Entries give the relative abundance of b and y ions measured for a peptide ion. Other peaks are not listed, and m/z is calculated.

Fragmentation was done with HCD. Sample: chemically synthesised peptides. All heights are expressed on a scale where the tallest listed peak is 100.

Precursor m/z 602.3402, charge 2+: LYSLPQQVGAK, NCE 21
147.113	2	y1
218.150	1	y2
275.171	6	y3
277.155	45	b2
364.187	27	b3
374.240	2	y4
420.751	3	y8(2+)
464.267	6	y9(2+)
477.271	10	b4
502.298	2	y5
545.798	9	y10(2+)
574.324	1	b5
630.357	2	y6
702.382	1	b6
727.410	100	y7
830.441	1	b7
840.494	10	y8
927.526	60	y9
929.509	1	b8
986.531	1	b9
1057.568	1	b10
1090.589	3	y10

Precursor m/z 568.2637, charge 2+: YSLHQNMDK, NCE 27
147.113	40	y1
251.103	27	b2
262.140	34	y2
386.674	54	y6(2+)
443.216	88	y7(2+)
486.732	91	y8(2+)
501.246	32	b4
507.223	26	y4
629.304	13	b5
635.282	43	y5
743.347	14	b6
772.341	100	y6
874.388	19	b7
885.425	36	y7
989.415	42	b8

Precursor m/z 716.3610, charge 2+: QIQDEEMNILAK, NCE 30
147.113	30	y1
218.150	52	y2
242.150	38	b2
331.234	59	y3
370.208	5	b3
444.318	16	y4
558.361	22	y5
595.790	5	y10(2+)
689.401	45	y6
818.444	42	y7
947.487	43	y8
1062.514	100	y9
1101.488	3	b9
1190.572	80	y10